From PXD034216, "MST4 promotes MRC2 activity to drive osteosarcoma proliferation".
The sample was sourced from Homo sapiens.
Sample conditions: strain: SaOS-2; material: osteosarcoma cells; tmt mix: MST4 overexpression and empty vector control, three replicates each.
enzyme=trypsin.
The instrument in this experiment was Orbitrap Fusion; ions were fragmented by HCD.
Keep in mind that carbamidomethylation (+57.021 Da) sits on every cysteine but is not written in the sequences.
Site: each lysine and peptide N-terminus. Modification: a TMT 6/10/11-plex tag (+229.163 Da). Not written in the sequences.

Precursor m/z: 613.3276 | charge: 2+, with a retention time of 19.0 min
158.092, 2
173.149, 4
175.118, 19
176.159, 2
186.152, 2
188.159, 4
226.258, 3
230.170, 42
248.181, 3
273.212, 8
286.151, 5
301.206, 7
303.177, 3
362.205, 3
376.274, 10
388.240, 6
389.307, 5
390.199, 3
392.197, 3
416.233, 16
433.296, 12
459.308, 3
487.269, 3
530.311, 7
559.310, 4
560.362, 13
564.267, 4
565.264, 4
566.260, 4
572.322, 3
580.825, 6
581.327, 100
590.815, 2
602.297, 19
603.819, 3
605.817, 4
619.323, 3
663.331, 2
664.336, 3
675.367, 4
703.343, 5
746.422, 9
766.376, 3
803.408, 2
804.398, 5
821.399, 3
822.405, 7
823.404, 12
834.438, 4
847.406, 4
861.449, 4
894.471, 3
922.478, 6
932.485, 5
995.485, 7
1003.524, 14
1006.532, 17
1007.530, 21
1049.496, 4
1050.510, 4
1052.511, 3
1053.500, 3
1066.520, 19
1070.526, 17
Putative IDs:
1) ADADTM[+15.9949]K: 90%
Modified residues: oxidation on M6; Elemental formula: C45[13C]8H90N10[15N]2O18S; Monoisotopic mass: 1224.6426 Da; Explained intensity: 46%; Cleavages seen: 6 of 6; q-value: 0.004; Taxon: Homo sapiens; Observed mass: 1224.641 Da
Fragment ions:
- 230.170: intact tag
- 273.212: a1
- 301.206: b1
- 376.274: y1
- 388.240: a2
- 416.233: b2
- 459.308: y2-64
- 487.269: b3
- 560.362: y3-64
- 581.327: precursor-64^2
- 602.297: b4
- 703.343: b5
- 746.422: y5-64
- 861.449: y6-64